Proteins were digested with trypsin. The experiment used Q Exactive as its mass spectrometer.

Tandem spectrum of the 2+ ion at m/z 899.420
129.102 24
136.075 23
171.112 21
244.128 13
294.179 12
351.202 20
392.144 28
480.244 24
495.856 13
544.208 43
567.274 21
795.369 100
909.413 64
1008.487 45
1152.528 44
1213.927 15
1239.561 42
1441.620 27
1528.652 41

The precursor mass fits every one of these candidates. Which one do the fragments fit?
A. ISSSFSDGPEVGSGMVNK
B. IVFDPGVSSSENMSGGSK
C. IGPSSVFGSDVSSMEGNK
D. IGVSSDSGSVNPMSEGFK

Answer: D
Series b and y, matched ions: 0 for A, 0 for B, 1 for C and 12 for D.

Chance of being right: 99%
Fragment matches: 294.179 = y2 | 351.202 = y3 | 480.244 = y4 | 567.274 = y5 | 795.369 = y7 | 909.413 = y8 | 1008.487 = y9 | 1152.528 = y11 | 1239.561 = y12 | 1441.620 = y14 | 1528.652 = y15 | 171.112 = b2 | 129.102 = y1-18 | 244.128 = int(GVS)